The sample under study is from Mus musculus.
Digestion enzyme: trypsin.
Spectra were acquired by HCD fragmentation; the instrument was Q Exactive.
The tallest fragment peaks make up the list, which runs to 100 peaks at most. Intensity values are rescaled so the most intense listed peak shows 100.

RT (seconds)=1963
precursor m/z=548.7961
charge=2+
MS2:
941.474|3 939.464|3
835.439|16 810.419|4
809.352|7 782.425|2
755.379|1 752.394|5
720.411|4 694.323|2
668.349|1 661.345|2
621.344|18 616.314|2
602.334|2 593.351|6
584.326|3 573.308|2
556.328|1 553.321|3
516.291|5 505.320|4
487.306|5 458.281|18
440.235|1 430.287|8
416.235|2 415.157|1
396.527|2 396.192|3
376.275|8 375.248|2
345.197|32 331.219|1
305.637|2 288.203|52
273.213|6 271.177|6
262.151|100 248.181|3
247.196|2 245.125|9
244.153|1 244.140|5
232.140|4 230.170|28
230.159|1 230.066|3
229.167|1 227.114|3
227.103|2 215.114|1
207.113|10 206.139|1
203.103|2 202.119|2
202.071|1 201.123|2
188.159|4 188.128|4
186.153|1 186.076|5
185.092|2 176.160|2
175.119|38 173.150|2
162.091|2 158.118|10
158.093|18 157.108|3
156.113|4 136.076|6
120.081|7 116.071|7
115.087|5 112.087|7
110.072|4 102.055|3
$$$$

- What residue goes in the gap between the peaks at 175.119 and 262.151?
  Measured gap 87.032 versus residue mass 87.032: a match to serine (S).

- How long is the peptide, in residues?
  It contains 7 residues.

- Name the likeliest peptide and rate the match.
  (tmt)-DLYVDSR 0.95

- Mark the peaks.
  175.119 y1, 262.151 y2, 752.394 y6, 345.197 b1, 458.281 b2, 621.344 b3, 720.411 b4, 835.439 b5, 157.108 y1-H2O, 158.093 y1-NH3, 244.140 y2-H2O, 245.125 y2-NH3, 430.287 a2, 593.351 a3, 112.087 R-NH3 immonium, 136.076 Y immonium, 230.170 tag ion

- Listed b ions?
  b1, b2, b3, b4 and b5.

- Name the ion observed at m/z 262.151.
  You are looking at y2 at m/z 262.151, which corresponds to the last 2 residues (SR), charge 1+.

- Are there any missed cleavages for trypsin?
  No missed cleavages.